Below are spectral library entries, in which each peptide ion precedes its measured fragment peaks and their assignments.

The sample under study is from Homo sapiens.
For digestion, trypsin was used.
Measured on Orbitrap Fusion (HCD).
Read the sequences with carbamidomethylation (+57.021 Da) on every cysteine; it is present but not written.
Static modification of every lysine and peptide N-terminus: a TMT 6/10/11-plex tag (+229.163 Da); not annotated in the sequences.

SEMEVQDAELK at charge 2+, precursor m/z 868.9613
- 176.160 , 7
- 188.159 , 10
- 226.257 , 11
- 229.167 , 6
- 230.170 , 100 whole tag
- 289.206 , 10 a1
- 317.201 , 20 b1
- 376.274 , 57 y1
- 418.248 , 19 a2
- 446.243 , 48 b2
- 489.359 , 44 y2
- 549.290 , 10 a3
- 577.284 , 28 b3
- 618.400 , 16 y3
- 678.328 , 22 a4
- 689.437 , 58 y4
- 706.326 , 86 b4
- 777.398 , 12 a5
- 804.469 , 19 y5
- 805.393 , 44 b5
- 859.951 , 10 precursor-H2O++
- 915.494 , 8 y6-NH3
- 932.523 , 27 y6
- 933.457 , 22 b6
- 934.447 , 7
- 1031.599 , 18 y7
- 1048.478 , 65 b7
- 1119.513 , 25 b8
- 1160.632 , 11 y8
- 1220.566 , 7 a9
- 1248.555 , 39 b9
- 1291.675 , 10 y9
- 1361.638 , 12 b10
- 1362.624 , 7
- 1379.665 , 6
- 1507.751 , 9
- 1561.758 , 7
- 1562.771 , 7
- 1578.788 , 13
- 1579.782 , 39
How sure: 0.99

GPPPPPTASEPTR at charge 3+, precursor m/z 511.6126
- 171.113 , 2 internal-PT-CO
- 175.119 , 7 y1
- 178.126 , 4
- 178.628 , 100
- 179.148 , 2
- 192.124 , 2
- 192.625 , 33
- 199.107 , 3 internal-PT
- 226.279 , 5
- 227.154 , 21
- 230.171 , 2 whole tag
- 241.151 , 35
- 252.134 , 2
- 259.140 , 2 y2-NH3
- 286.188 , 3
- 287.191 , 81 b1
- 289.679 , 5
- 313.187 , 2
- 356.192 , 12 y3-NH3
- 356.244 , 2 a2
- 357.190 , 2
- 373.218 , 15 y3
- 383.242 , 4
- 384.243 , 65 b2
- 453.301 , 2 a3
- 478.244 , 3 y9++
- 481.295 , 2 b3
- 583.270 , 2 internal-PPTASE
- 589.291 , 4 y5
- 660.327 , 5 y6
- 761.376 , 9 y7
- 771.363 , 2
- 796.392 , 2
- 840.418 , 12 y8-H2O
- 858.429 , 32 y8
- 893.444 , 4
- 937.469 , 4 y9-H2O
- 938.459 , 3 y9-NH3
- 955.480 , 14 y9
- 1052.555 , 2
How sure: 0.99

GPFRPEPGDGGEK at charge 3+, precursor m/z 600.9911
- 188.157 , 11
- 226.270 , 29
- 230.170 , 100 whole tag
- 270.104 , 11
- 287.190 , 24 b1
- 344.211 , 24 b4++
- 359.211 , 23
- 376.275 , 37 y1
- 443.259 , 34
- 444.737 , 21 y7++
- 457.257 , 41 b6++
- 457.751 , 14
- 458.270 , 14
- 531.308 , 21 b3
- 543.297 , 12
- 548.329 , 14
- 591.805 , 53 b9++
- 619.360 , 77 y4
- 670.385 , 52 b4-NH3
- 671.376 , 13
- 722.346 , 14
- 743.455 , 18
- 757.888 , 11 y12++
- 786.388 , 14
- 791.407 , 21 y6
- 813.399 , 11
- 813.905 , 15
- 821.920 , 22
- 822.423 , 76
- 824.917 , 12
- 842.516 , 11
- 888.459 , 64 y7
- 896.479 , 19 b6-NH3
- 1025.470 , 12
- 1028.487 , 10
- 1044.605 , 25
- 1046.594 , 15
- 1114.553 , 16 y9
- 1486.713 , 16
- 1487.664 , 15
How sure: 0.99

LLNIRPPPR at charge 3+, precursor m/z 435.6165
- 136.075 , 15
- 158.092 , 7 y1-NH3
- 175.118 , 34 y1
- 226.257 , 14
- 226.285 , 11
- 228.134 , 7 internal-LN
- 230.169 , 31 whole tag
- 233.642 , 15 y4++
- 255.145 , 12 y2-NH3
- 272.172 , 11 y2
- 280.526 , 7
- 309.191 , 9
- 315.260 , 14 a1
- 343.254 , 41 b1
- 352.197 , 12 y3-NH3
- 369.224 , 24 y3
- 376.274 , 11
- 415.934 , 7
- 420.285 , 53 b5++
- 447.312 , 11
- 449.251 , 14 y4-NH3
- 456.339 , 22 b2
- 466.276 , 100 y4
- 468.813 , 17 b6++
- 481.796 , 8 y8++
- 511.341 , 8
- 538.339 , 7
- 570.380 , 50 b3
- 573.853 , 6
- 574.361 , 35
- 575.362 , 39
- 605.350 , 14 y5-NH3
- 655.470 , 7 a4
- 683.462 , 19 b4
- 684.478 , 6
- 685.450 , 6
- 700.495 , 12
- 822.532 , 6 b5-NH3
- 832.475 , 7 y7-NH3
- 945.583 , 7
How sure: 0.99

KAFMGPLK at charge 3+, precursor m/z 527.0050
- 218.150 , 12
- 226.254 , 20
- 226.286 , 22
- 230.169 , 100 whole tag
- 248.180 , 11
- 280.220 , 20
- 294.217 , 24 b1++
- 315.738 , 33
- 329.736 , 33 b2++
- 376.275 , 67 y1
- 389.273 , 90
- 403.270 , 96 b3++
- 454.792 , 35
- 468.788 , 36 b4++
- 489.356 , 21 y2
- 497.302 , 45 b5++
- 586.407 , 37 y3
- 587.422 , 22 b1
- 588.372 , 20
- 602.367 , 14 b7++
- 643.432 , 65 y4
- 658.465 , 18 b2
- 675.421 , 21
- 710.942 , 74
- 711.441 , 78
- 712.945 , 84
- 713.434 , 34
- 774.466 , 29 y5
- 805.535 , 17 b3
- 921.541 , 16 y6
- 936.558 , 11 b4
- 992.581 , 23 y7
- 993.577 , 28 b5
- 1262.747 , 24
- 1263.735 , 11
- 1264.743 , 24
- 1266.750 , 23
- 1268.737 , 15
- 1269.773 , 12
- 1270.761 , 24
How sure: 0.99

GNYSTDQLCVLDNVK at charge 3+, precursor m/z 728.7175
- 133.043 , 14 imm(C(cam))
- 136.075 , 12 imm(Y)
- 143.118 , 30
- 226.280 , 16
- 230.170 , 100 whole tag
- 232.111 , 12
- 244.093 , 12
- 312.167 , 11
- 315.258 , 19
- 343.254 , 26
- 376.275 , 68 y1
- 380.254 , 13
- 384.197 , 19
- 401.227 , 12 b2
- 437.769 , 27
- 442.280 , 12
- 456.340 , 11
- 475.340 , 15 y2
- 495.285 , 11
- 498.254 , 14
- 499.271 , 36
- 564.297 , 27 b3
- 571.365 , 94
- 586.332 , 10 y8-H2O++
- 589.388 , 24 y3
- 630.401 , 14
- 643.831 , 27
- 651.328 , 23 b4
- 657.376 , 12
- 658.396 , 55
- 704.414 , 34 y4
- 713.926 , 17
- 752.374 , 23 b5
- 817.499 , 26 y5
- 867.403 , 39 b6
- 959.530 , 45
- 995.464 , 48 b7
- 1108.543 , 15 b8
- 1299.645 , 22
- 1300.654 , 24
How sure: 0.99